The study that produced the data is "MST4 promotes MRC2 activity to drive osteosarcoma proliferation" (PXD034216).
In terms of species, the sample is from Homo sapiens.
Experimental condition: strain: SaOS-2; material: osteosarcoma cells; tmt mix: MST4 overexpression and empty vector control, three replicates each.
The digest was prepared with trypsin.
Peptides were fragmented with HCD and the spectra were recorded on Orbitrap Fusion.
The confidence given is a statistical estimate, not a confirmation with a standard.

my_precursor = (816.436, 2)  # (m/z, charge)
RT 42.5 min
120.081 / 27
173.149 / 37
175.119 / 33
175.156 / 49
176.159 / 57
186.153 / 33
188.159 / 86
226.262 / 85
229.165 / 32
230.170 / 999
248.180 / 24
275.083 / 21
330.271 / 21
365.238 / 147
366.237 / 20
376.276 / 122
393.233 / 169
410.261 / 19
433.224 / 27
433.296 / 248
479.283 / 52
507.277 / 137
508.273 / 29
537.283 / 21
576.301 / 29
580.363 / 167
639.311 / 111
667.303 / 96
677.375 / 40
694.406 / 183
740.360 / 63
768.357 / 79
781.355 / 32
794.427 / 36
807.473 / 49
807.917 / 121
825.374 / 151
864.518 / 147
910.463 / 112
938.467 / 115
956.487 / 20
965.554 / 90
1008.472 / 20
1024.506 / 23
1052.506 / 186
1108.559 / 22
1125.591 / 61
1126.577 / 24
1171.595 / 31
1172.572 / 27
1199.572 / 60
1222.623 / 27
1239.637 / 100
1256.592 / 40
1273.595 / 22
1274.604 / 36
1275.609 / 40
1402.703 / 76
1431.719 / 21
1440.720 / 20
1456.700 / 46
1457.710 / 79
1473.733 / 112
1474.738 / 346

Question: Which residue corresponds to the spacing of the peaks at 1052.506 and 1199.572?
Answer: The gap equals 147.066 and corresponds to phenylalanine (F), which has a residue mass of 147.068.

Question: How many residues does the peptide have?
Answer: Residue count: 10.

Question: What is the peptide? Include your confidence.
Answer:
- (+229.16)-YNC(+57.02)TGLNFGK(+229.16), probability 99%

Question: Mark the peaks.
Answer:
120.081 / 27 immonium F
173.149 / 37 none
175.119 / 33 none
175.156 / 49 none
176.159 / 57 none
186.153 / 33 none
188.159 / 86 none
226.262 / 85 none
229.165 / 32 none
230.170 / 999 whole tag
248.180 / 24 none
275.083 / 21 int. NC(+57.02)
330.271 / 21 none
365.238 / 147 a1
366.237 / 20 none
376.276 / 122 y1
393.233 / 169 b1
410.261 / 19 none
433.224 / 27 none
433.296 / 248 y2
479.283 / 52 a2
507.277 / 137 b2
508.273 / 29 none
537.283 / 21 none
576.301 / 29 none
580.363 / 167 y3
639.311 / 111 a3
667.303 / 96 b3
677.375 / 40 y4-NH3
694.406 / 183 y4
740.360 / 63 a4
768.357 / 79 b4
781.355 / 32 none
794.427 / 36 none
807.473 / 49 none
807.917 / 121 p-NH3++
825.374 / 151 b5
864.518 / 147 y6
910.463 / 112 a6
938.467 / 115 b6
956.487 / 20 none
965.554 / 90 y7
1008.472 / 20 none
1024.506 / 23 a7
1052.506 / 186 b7
1108.559 / 22 y8-NH3
1125.591 / 61 y8
1126.577 / 24 none
1171.595 / 31 none
1172.572 / 27 none
1199.572 / 60 b8
1222.623 / 27 y9-NH3
1239.637 / 100 y9
1256.592 / 40 b9
1273.595 / 22 none
1274.604 / 36 none
1275.609 / 40 none
1402.703 / 76 none
1431.719 / 21 none
1440.720 / 20 none
1456.700 / 46 none
1457.710 / 79 none
1473.733 / 112 none
1474.738 / 346 none

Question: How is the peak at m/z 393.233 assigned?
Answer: For m/z 393.233, the assignment is b1: the first residue (Y), charge 1+.

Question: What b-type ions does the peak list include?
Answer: b1, b2, b3, b4, b5, b6, b7, b8 and b9.

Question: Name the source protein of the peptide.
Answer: Thioredoxin-related transmembrane protein 2 (TMX2, Q9Y320), residues 184 to 193.